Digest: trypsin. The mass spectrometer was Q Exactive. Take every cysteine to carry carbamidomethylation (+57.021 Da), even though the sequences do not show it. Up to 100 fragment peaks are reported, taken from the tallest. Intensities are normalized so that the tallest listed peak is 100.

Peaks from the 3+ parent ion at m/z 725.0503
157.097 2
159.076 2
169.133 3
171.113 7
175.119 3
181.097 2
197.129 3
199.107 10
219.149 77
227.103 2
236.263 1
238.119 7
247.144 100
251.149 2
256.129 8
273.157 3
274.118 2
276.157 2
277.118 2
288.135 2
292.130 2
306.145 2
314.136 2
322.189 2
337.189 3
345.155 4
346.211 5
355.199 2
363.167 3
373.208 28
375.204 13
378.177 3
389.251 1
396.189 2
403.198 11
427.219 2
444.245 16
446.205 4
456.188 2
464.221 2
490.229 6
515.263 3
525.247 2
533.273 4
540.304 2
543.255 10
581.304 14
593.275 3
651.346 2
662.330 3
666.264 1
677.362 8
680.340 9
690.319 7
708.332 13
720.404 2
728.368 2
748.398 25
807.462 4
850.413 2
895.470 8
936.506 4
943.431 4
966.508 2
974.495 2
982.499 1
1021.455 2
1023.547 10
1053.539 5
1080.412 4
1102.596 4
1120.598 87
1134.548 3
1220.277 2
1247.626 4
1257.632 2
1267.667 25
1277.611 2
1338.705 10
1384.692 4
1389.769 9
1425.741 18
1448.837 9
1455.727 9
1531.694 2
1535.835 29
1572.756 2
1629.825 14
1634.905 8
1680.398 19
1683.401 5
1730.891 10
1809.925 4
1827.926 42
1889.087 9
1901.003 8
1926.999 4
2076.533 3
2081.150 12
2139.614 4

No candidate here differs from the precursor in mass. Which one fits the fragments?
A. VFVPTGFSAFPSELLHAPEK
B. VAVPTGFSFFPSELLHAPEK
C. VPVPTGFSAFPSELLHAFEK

Selected: A, VFVPTGFSAFPSELLHAPEK. b and y ions matched in the spectrum: 17 for A, 11 for B and 2 for C.

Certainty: 99%
Assigned peaks:
276.16 y2 +EK
373.21 y3 +P
444.25 y4 +A
581.30 y5 +H
936.51 y8 +ELL
1023.55 y9 +S
1120.60 y10 +P
1267.67 y11 +F
1338.71 y12 +A
1425.74 y13 +S
1629.83 y15 +GF
1827.93 y17 +PT
1927.00 y18 +V
247.14 b2 +VF
346.21 b3 +V
748.40 b7
1053.54 b10 +SAF
355.20 y3-H2O
427.22 y4-NH3
677.36 y6-NH3
1102.60 y10-H2O
1809.93 y17-H2O
219.15 a2
720.40 a7
159.08 int(TG)
169.13 int(VP-CO)
171.11 int(PT-CO)
181.10 int(PT-H2O)
197.13 int(VP)
199.11 int(PT)
227.10 int(PE)
238.12 int(PTG-H2O)
251.15 int(LH)
256.13 int(PTG)
274.12 int(GFS-H2O)
288.14 int(TGF-H2O)
292.13 int(GFS)
306.15 int(TGF)
314.14 int(PSE)
322.19 int(LHA)
363.17 int(GFSA)
403.20 int(PTGF)
490.23 int(PTGFS)
540.30 int(PSELL)